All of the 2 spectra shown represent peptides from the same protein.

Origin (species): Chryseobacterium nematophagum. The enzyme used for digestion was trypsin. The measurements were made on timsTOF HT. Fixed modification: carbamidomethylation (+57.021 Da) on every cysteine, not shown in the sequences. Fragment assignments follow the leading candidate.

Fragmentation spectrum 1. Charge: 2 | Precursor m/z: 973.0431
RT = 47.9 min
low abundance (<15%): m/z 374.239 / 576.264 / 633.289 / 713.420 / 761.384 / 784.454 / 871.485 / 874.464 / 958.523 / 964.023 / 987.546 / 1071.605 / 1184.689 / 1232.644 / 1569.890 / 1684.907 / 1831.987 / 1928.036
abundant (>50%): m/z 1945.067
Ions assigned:
| m/z | ion |
|---|---|
| 374.239 | y(3) +INK |
| 713.420 | y(6) +PLE |
| 784.454 | y(7) +A |
| 871.485 | y(8) +S |
| 958.523 | y(9) +S |
| 1071.605 | y(10) +I |
| 1184.689 | y(11) +L |
| 1569.890 | y(15) |
| 1831.987 | y(17) +FD |
| 576.264 | b(5) |
| 633.289 | b(6) +G |
| 761.384 | b(7) +K |
| 874.464 | b(8) +L |
| 987.546 | b(9) +I |
| 1232.644 | b(12) +SSA |
| 1684.907 | b(16) |
| 964.023 | prec-H2O²⁺ |
| 1945.067 | prec |
Sequence: IFDEAGKLISSAPLEINK
Posterior probability: 99%
Lower-ranked matches: none

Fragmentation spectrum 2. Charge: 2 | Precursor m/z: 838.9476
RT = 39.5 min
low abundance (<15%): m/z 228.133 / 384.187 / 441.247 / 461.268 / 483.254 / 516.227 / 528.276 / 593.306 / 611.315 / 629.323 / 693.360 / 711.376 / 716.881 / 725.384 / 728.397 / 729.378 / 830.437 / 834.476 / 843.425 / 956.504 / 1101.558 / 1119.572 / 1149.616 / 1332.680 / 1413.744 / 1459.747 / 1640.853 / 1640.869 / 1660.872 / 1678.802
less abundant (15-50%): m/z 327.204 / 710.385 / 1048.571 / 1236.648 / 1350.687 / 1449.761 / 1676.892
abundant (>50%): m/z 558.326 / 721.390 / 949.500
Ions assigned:
| m/z | ion |
|---|---|
| 461.268 | y(4) |
| 558.326 | y(5) +P |
| 721.390 | y(6) +Y |
| 834.476 | y(7) +I |
| 949.500 | y(8) +D |
| 1048.571 | y(9) +V |
| 1149.616 | y(10) +T |
| 1236.648 | y(11) +S |
| 1350.687 | y(12) +N |
| 1449.761 | y(13) +V |
| 725.384 | y(13)²⁺ |
| 228.133 | b(2) +NI |
| 327.204 | b(3) +V |
| 441.247 | b(4) +N |
| 528.276 | b(5) +S |
| 629.323 | b(6) +T |
| 728.397 | b(7) +V |
| 843.425 | b(8) +D |
| 956.504 | b(9) +I |
| 1119.572 | b(10) +Y |
| 1332.680 | y(12)-H2O |
| 611.315 | b(6)-H2O |
| 710.385 | b(7)-H2O |
| 711.376 | b(7)-NH3 |
| 1101.558 | b(10)-H2O |
| 830.437 | prec-NH3²⁺ |
| 1676.892 | prec |
Sequence: NIVNSTVDIYPSQVK
Posterior probability: 99%
Lower-ranked matches: none

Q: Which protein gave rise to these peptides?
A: T9SS C-terminal target domain-containing protein (D1632_17680, A0A3M7L6A9).

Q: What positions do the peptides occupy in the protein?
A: NIVNSTVDIYPSQVK (202-216), IFDEAGKLISSAPLEINK (232-249).

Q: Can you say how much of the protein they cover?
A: 33 of the 280 residues, or 12%.